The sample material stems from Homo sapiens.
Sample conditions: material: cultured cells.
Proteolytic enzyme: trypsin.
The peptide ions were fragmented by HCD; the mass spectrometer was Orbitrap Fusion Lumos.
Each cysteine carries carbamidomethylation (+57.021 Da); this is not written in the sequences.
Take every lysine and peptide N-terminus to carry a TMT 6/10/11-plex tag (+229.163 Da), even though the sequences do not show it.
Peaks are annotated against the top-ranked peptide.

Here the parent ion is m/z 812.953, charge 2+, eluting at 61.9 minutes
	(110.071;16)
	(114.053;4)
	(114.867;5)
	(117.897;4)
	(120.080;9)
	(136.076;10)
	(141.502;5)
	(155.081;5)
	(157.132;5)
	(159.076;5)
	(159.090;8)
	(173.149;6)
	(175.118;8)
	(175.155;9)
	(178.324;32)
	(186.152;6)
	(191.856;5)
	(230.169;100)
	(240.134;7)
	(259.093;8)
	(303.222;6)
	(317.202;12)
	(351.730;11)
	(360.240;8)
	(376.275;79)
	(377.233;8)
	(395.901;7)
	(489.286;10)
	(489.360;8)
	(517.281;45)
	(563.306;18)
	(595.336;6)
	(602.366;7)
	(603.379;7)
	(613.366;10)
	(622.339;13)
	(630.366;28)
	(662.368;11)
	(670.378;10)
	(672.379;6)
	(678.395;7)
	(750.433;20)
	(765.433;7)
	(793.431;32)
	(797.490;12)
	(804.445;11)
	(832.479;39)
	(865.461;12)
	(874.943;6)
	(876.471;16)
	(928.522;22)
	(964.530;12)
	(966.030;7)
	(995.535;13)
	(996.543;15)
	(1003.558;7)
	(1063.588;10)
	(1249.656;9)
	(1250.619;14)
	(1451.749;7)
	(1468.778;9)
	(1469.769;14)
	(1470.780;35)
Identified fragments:
136.08	Y immonium
230.17	tag ion
317.20	b1
360.24	a2
376.28	y1
489.29	a3
517.28	b3
602.37	a4
622.34	y3
630.37	b4
765.43	a5
793.43	b5
804.45	p-17(2+)
832.48	y5
995.54	y6
996.54	y6 M+1
1003.56	b7
Leading candidate: SAEIYPIMDK
Estimated probability: 0.99
Modifications: only the fixed ones
Intensity explained: 48%
Backbone bonds with an ion: 6 of 9
Measured neutral mass: 1623.891 Da
Order not shown by the fragments: A2-E3, P6-I7, M8-D9